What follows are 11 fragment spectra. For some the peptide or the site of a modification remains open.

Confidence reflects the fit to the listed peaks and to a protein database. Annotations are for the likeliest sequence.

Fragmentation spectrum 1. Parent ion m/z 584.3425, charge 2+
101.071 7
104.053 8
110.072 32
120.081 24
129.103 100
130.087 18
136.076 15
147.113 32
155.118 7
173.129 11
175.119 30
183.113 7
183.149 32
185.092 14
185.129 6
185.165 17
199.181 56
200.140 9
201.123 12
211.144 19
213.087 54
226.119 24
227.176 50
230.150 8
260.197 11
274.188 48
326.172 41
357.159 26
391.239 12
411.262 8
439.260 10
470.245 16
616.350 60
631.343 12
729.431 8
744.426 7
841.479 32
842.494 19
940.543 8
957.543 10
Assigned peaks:
mz,ion
129.103,y1-H2O
616.350,y5
326.172,b3
183.149,a2
147.113,y1
357.159,int. PQM
211.144,b2
130.087,y1-NH3
470.245,int. IPQM
391.239,y3
260.197,y2
439.260,b4
957.543,y8
729.431,y6
104.053,immonium M
411.262,a4
101.071,immonium Q
Peptide call: IPDIIPQMLK (99%)
Calculated monoisotopic mass: 1166.6733 Da | Bond coverage: 7 of 9 | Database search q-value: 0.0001 | Protein: Isoleucine--tRNA ligase, cytoplasmic (NCU03575, Q1K4T0) | Neutral mass: 1166.670 Da | Residues the ladder does not order: I1-P2, P6-Q7

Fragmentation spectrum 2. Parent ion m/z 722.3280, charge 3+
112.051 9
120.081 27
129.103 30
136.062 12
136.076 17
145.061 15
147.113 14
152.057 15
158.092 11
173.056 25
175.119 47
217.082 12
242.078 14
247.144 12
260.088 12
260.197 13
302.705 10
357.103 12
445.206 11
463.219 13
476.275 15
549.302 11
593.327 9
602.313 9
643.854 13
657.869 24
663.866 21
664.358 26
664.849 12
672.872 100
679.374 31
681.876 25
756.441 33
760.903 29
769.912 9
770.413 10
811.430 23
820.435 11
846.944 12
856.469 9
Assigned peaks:
mz,ion
175.119,y1
756.441,y8
679.374,y14-H3PO4++
760.903,y15-H3PO4++
120.081,immonium F
173.056,b2
811.430,y16-H3PO4++
136.076,immonium Y
145.061,a2
242.078,b3-H2O
643.854,y13-H3PO4++
260.088,b3
846.944,y17-H3PO4++
357.103,b4-H2O
158.092,y1-NH3
593.327,y12-H3PO4++
Peptide call: DGSDATYATGRFS[Phospho]PTGVAGVR (98%)
Calculated monoisotopic mass: 2163.9586 Da | Bond coverage: 4 of 20 | Protein: 1-phosphatidylinositol-4-phosphate 5-kinase (mss4, Q7S575) | Neutral mass: 2163.962 Da | Residues the ladder does not order: D1-G2, D4-S13, P14-V20

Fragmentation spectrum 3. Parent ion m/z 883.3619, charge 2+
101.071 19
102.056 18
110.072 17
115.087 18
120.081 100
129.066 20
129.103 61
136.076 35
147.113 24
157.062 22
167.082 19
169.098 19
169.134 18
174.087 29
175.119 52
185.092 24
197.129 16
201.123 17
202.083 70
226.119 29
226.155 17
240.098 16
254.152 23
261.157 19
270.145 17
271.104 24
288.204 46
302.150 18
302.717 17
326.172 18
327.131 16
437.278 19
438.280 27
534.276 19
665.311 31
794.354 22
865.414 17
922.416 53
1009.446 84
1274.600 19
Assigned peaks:
mz,ion
1009.446,y9
202.083,b2
922.416,y8
288.204,y2
665.311,y5
174.087,a2
271.104,b3-H2O
794.354,y6
534.276,y4
102.056,immonium E
Peptide call: NSSSTS[Phospho]LSGAEMMDRL (40%); or NSSST[Phospho]SLSGAEMMDRL (25%); or NSSS[Phospho]TSLSGAEMMDRL (10%); or NSS[Phospho]STSLSGAEMMDRL (10%)
Protein: DNA-binding protein cre-1 (cre-1, O59958) | Neutral mass: 1764.709 Da

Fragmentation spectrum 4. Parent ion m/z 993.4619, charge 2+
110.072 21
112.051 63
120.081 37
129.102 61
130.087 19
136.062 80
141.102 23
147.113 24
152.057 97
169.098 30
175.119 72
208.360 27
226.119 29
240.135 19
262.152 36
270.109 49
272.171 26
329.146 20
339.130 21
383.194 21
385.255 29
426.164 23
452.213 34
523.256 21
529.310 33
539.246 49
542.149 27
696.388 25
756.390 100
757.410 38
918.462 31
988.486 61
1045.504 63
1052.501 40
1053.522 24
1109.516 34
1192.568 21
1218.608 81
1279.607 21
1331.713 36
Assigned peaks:
mz,ion
1218.608,y13
175.119,y1
262.152,y2
529.310,y5
918.462,y9
542.149,b5
329.146,b4-H3PO4
Peptide call: S[Phospho]STADIIGGSVSSNTPAVSR (40%); or SS[Phospho]TADIIGGSVSSNTPAVSR (25%); or SST[Phospho]ADIIGGSVSSNTPAVSR (20%)
Protein: DUF1479-domain-containing protein (NCU05846, Q7S5J7) | Neutral mass: 1984.909 Da

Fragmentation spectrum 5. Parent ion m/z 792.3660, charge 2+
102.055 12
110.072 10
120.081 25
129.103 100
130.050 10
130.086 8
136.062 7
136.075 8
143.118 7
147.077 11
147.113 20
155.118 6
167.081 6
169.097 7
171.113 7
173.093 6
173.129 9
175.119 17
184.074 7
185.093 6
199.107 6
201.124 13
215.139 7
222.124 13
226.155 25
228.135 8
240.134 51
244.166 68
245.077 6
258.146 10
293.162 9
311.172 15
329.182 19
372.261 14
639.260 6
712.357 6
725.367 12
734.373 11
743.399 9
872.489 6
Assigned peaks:
mz,ion
129.103,y1-H2O
244.166,y2
240.134,b2-H2O
226.155,y2-H2O
147.113,y1
329.182,b3
311.172,b3-H2O
372.261,y3
102.055,a1
258.146,b2
130.086,y1-NH3
Peptide call: EKATS[Phospho]DEEIEKPK (50%); or EKAT[Phospho]SDEEIEKPK (50%)
Protein: PH domain-containing protein (NCU00935, Q7SFB2) | Neutral mass: 1582.717 Da

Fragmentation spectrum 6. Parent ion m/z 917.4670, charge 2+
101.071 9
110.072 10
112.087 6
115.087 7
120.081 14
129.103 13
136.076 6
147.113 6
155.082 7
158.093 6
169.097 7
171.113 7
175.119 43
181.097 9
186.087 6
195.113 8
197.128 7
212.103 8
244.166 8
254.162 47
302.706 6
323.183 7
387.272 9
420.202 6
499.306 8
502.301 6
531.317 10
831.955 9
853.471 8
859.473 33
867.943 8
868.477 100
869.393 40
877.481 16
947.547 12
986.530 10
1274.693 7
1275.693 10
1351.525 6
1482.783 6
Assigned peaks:
mz,ion
868.477,precursor-H3PO4++
254.162,b2
175.119,y1
986.530,y9
101.071,immonium Q
323.183,b3-H3PO4
1482.783,y15-H3PO4
158.093,y1-NH3
112.087,immonium R-NH3
Peptide call: RPS[Phospho]SGGILPVTIGSQER (65%); or RPSS[Phospho]GGILPVTIGSQER (20%)
Protein: Nitrogen regulatory protein areA GATA-like domain-containing protein (NCU02130, Q7SE45) | Neutral mass: 1832.919 Da

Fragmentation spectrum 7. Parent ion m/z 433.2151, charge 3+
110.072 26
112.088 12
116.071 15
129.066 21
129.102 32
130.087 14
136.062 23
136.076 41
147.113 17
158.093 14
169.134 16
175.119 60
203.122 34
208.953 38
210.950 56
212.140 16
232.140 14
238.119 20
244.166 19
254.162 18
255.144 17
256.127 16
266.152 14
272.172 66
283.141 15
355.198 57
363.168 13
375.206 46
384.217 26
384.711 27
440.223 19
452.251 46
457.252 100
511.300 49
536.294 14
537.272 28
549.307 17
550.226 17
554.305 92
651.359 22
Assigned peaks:
mz,ion
457.252,y4
554.305,y5
175.119,y1
355.198,b4-H3PO4
452.251,b5-H3PO4
651.359,y6
440.223,y4-NH3
549.307,b6-H3PO4
550.226,b5
256.127,b3-H3PO4
283.141,int. PGQ
158.093,y1-NH3
112.088,immonium R-NH3
Peptide call: VSS[Phospho]VPPPPPGQR (65%); or VS[Phospho]SVPPPPPGQR (35%)
Protein: Mid2 domain-containing protein (NCU02745, V5IPM7) | Neutral mass: 1296.623 Da

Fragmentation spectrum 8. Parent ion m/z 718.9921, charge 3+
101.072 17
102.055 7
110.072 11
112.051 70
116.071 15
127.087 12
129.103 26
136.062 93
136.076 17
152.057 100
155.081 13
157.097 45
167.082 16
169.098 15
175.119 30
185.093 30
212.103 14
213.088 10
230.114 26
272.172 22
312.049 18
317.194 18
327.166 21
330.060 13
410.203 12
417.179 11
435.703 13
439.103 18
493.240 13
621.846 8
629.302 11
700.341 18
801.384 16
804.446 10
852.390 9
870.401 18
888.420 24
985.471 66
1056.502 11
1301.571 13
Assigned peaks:
mz,ion
985.471,y10-H3PO4
175.119,y1
230.114,b2
888.420,b9
327.166,b3
870.401,b9-H2O
700.341,y7-H3PO4
317.194,y3
101.072,a1
801.384,b8
212.103,b2-H2O
493.240,y10-H3PO4++
629.302,y6-H3PO4
1056.502,y11-H3PO4
213.088,b2-NH3
Peptide call: QTPATSSQSLAPSTAS[Phospho]QDAAR (98%)
Calculated monoisotopic mass: 2153.9590 Da | Bond coverage: 6 of 20 | Protein: UBA domain-containing protein 3 (NCU01150, Q1K754) | Neutral mass: 2153.954 Da | Residues the ladder does not order: Q1-T2, A4-Q8, L10-D18

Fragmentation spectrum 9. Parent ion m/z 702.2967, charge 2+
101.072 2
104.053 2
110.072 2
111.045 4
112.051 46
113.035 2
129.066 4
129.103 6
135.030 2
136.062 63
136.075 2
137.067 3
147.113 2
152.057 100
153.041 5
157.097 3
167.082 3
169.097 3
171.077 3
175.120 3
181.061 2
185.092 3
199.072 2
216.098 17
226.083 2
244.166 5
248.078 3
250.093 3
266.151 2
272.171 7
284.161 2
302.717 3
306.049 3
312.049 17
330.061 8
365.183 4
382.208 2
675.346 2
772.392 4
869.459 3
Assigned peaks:
mz,ion
216.098,b2
129.103,y1-H2O
244.166,y2
199.072,b2-NH3
104.053,immonium M
147.113,y1
Peptide call: TNMSTNGVTSS[Phospho]PK (40%); or TNMS[Phospho]TNGVTSSPK (25%); or TNMSTNGVTS[Phospho]SPK (10%); or TNMST[Phospho]NGVTSSPK (10%)
Protein: Lysine decarboxylase-like protein (NCU06711, Q1K6Y0) | Neutral mass: 1402.579 Da

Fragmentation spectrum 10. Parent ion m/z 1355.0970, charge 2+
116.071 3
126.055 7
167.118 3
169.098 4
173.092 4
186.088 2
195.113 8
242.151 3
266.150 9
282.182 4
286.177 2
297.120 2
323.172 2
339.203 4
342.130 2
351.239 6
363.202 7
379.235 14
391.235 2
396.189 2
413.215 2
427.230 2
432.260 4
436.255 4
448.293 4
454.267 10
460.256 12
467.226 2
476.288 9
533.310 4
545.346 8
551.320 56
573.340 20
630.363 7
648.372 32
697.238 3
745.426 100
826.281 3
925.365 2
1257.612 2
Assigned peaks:
mz,ion
745.426,y8
551.320,y6
648.372,y7
573.340,int. PPPPAL
379.235,int. PPAL
460.256,int. PPPPA
454.267,y5
266.150,int. PPA
476.288,int. PPPAL
195.113,int. PP
363.202,int. PPPA
436.255,int. PPALG
533.310,int. PPPALG
169.098,int. PA
173.092,y2
282.182,int. PAL
339.203,y4-H2O
116.071,y1
242.151,b2
167.118,int. PP-CO
342.130,int. PED
286.177,y3
391.235,int. VPPP
413.215,int. QGQV
427.230,b4
186.088,int. QG
Peptide call: IQGQVAEES[Phospho]PEDSGNDEVPPPPALGP (55%); or IQGQVAEESPEDS[Phospho]GNDEVPPPPALGP (35%)
Protein: Phosphatidylserine decarboxylase proenzyme 2 (PSD2, Q1K8E2) | Neutral mass: 2708.179 Da

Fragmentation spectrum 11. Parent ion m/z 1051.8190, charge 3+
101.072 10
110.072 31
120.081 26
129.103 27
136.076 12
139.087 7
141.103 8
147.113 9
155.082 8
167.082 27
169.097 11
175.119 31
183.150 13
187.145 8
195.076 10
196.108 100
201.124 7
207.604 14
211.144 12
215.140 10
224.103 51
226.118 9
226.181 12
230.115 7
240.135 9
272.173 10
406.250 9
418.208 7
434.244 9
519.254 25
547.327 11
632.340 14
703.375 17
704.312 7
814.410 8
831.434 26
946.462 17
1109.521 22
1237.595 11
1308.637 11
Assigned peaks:
mz,ion
110.072,immonium H
175.119,y1
120.081,immonium F
831.434,y7
519.254,y4
1109.521,y9
703.375,y6
946.462,y8
632.340,y5
136.076,immonium Y
1237.595,y10
1308.637,y11
101.072,immonium Q
814.410,y7-NH3
418.208,y3
Peptide call: TS[Phospho]PPLLANWAHFTNNTAQYDQAITNER (55%); or TSPPLLANWAHFT[Phospho]NNTAQYDQAITNER (15%); or TSPPLLANWAHFTNNT[Phospho]AQYDQAITNER (10%); or T[Phospho]SPPLLANWAHFTNNTAQYDQAITNER (10%)
Protein: Pseudouridine synthase TruD/Pus7 (NCU06428, Q7RYY7) | Neutral mass: 3152.435 Da

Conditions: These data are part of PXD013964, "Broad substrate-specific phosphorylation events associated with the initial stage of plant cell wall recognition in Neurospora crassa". This one is from Neurospora crassa. The peptides come from proteins digested with trypsin. The instrument in this experiment was Q Exactive.